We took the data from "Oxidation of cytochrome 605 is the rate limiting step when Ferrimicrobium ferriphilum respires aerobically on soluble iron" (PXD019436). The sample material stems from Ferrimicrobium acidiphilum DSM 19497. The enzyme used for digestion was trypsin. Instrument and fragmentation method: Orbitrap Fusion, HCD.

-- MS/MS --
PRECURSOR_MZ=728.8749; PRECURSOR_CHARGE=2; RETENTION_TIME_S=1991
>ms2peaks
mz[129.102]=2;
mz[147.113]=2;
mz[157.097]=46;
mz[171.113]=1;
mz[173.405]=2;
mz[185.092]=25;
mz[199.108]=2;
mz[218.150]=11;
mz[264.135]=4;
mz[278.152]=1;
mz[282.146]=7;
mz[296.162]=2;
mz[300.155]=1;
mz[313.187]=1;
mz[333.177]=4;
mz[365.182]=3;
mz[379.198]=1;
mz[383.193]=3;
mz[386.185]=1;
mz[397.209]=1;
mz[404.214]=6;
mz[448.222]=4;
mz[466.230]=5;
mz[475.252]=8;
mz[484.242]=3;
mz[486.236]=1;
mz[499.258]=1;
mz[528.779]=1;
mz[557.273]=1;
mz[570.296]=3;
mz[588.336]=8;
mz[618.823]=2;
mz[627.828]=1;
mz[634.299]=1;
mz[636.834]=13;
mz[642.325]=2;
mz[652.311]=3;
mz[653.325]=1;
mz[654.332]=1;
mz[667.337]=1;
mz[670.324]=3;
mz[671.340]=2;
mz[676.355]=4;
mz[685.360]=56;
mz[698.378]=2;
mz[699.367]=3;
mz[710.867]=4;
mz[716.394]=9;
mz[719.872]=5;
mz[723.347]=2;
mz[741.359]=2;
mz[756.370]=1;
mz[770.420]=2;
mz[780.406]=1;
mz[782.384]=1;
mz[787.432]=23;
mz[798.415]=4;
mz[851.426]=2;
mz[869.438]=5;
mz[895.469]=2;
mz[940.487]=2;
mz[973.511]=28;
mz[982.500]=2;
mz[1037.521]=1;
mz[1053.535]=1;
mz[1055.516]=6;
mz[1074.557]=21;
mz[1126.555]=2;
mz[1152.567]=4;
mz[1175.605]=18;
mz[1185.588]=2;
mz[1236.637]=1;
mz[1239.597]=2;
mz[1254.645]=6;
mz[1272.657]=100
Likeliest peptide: SPPTTWAQLAADAK (99%)
Elemental formula: C65H101N17O21
Calculated monoisotopic mass: 1455.7358 Da
Explained intensity: 88%
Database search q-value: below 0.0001
Source protein: Multiple sugar-binding protein (msmE, A0A0D8FU92)
Fragment ions: 129.102 is y1-H2O | 147.113 is y1 | 157.097 is a2 | 171.113 is internal PT-CO | 185.092 is b2 | 199.108 is internal PT | 218.150 is y2 | 264.135 is b3-H2O | 278.152 is internal PPT-H2O | 282.146 is b3 | 296.162 is internal PPT | 300.155 is internal PTT | 313.187 is internal AQL | 333.177 is y3 | 365.182 is b4-H2O | 383.193 is b4 | 386.185 is internal WAQ | 397.209 is internal PPTT | 404.214 is y4 | 466.230 is b5-H2O | 475.252 is y5 | 484.242 is b5 | 486.236 is internal PTTW | 528.779 is y10-H2O++ | 557.273 is internal PTTWA | 588.336 is y6 | 627.828 is y12-H2O++ | 636.834 is y12++ | 642.325 is a6 | 652.311 is b6-H2O | 670.324 is b6 | 676.355 is y13-H2O++ | 685.360 is y13++ | 698.378 is y7-H2O | 699.367 is y7-NH3 | 716.394 is y7 | 719.872 is parent-H2O++ | 723.347 is b7-H2O | 741.359 is b7 | 787.432 is y8 | 973.511 is y9 | 982.500 is b9 | 1053.535 is b10 | 1074.557 is y10 | 1175.605 is y11 | 1239.597 is b12 | 1254.645 is y12-H2O | 1272.657 is y12